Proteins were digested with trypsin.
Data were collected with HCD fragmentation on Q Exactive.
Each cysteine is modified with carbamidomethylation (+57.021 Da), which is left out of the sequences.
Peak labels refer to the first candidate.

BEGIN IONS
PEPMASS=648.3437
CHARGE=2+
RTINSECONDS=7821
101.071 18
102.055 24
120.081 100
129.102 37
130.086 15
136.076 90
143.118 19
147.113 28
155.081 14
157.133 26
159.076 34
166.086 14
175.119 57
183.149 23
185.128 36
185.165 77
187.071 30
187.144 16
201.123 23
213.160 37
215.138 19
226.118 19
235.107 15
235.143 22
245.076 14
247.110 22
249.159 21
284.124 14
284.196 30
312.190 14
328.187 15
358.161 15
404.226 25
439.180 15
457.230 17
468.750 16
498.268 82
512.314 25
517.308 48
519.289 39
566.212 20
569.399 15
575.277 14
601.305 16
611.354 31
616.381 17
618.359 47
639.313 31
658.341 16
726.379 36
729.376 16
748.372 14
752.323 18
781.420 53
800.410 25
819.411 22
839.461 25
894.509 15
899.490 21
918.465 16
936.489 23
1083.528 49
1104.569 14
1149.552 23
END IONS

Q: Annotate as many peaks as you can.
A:
  175.119 y(1)
  498.268 y(4)
  611.354 y(5)
  726.379 y(6)
  839.461 y(7)
  1083.528 y(9)
  213.160 b(2)
  328.187 b(3)
  457.230 b(4)
  185.165 a(2)
  358.161 internal IDE
  102.055 immonium E

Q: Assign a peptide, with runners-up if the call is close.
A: VIDELDLPPER, 0.99